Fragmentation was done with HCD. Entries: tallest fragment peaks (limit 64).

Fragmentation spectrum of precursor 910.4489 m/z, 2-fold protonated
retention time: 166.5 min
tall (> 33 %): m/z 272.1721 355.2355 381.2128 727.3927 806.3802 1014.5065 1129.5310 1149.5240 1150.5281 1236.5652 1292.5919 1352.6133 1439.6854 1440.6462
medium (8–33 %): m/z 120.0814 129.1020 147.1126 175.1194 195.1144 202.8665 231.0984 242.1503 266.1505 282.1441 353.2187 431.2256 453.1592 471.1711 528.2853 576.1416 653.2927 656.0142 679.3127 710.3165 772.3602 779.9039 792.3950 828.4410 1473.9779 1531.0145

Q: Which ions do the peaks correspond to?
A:
- imm(F), 120.0814
- y1+, 175.1194
- b2+, 195.1144
- y2+, 272.1721
- b3+, 282.1441
- a4+, 353.2187
- b4+, 381.2128
- b5+, 528.2853
- y7+, 727.3927
- b7+, 806.3802
- y8+, 828.4410
- y9+, 1014.5065
- y10+, 1129.5310
- y11+, 1292.5919
- y12+, 1439.6854

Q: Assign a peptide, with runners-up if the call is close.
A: PPSVFYDWTPGMAVPR (confidence 99%)

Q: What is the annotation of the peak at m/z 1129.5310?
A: The peak at m/z 1129.5310 is the ion y10+, which here means the last 10 residues (DWTPGMAVPR), charge 1+.